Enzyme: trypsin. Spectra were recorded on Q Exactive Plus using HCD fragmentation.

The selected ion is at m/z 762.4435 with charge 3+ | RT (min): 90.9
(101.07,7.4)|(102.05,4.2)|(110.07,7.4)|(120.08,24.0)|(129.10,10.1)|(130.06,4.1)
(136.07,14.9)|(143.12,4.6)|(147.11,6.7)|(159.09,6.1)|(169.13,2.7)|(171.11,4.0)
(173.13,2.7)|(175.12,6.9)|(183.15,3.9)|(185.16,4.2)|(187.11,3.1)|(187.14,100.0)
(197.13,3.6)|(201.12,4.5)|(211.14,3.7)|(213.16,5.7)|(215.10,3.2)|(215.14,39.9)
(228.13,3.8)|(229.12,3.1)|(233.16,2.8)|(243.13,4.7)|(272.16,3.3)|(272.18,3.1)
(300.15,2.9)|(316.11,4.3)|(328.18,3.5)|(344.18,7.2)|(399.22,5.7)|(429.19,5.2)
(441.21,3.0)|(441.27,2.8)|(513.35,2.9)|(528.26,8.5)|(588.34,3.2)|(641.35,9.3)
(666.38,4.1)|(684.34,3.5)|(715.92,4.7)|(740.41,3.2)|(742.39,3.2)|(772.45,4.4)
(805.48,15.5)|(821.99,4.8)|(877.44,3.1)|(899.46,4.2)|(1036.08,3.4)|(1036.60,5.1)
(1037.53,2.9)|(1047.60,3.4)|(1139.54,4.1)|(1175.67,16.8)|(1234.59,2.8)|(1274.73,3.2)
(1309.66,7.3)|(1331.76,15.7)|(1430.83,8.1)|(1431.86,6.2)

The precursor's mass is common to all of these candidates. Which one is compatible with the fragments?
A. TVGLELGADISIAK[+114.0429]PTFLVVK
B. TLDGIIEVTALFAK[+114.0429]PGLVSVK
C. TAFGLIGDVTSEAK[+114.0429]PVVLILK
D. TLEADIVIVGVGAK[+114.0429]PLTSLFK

D, TLEADIVIVGVGAK[+114.0429]PLTSLFK.

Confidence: fairly confident, 95%
Annotation: [(102.05, "immonium E"), (120.08, "immonium F"), (129.10, "y1-H2O+"), (147.11, "y1+"), (173.13, "int(SL-CO)"), (183.15, "int(PL-CO)"), (185.16, "int(IV-CO)"), (187.14, "a2+"), (197.13, "b2-H2O+"), (201.12, "int(SL)"), (211.14, "int(PL)"), (213.16, "int(IV)"), (215.14, "b2+"), (228.13, "int(VGA)"), (229.12, "int(DI)"), (243.13, "int(LE)"), (300.15, "int(ADI)"), (316.11, "int(EAD)"), (328.18, "int(DIV)"), (344.18, "b3+"), (399.22, "int(ADIV)"), (429.19, "int(LEAD)"), (441.27, "int(DIVI)"), (588.34, "y10++"), (666.38, "y12++"), (715.92, "y13++"), (742.39, "b7+"), (772.45, "y14++"), (805.48, "y7+"), (821.99, "y15++"), (1036.08, "y19++"), (1047.60, "y8+"), (1175.67, "y10+"), (1274.73, "y11+"), (1331.76, "y12+"), (1430.83, "y13+")]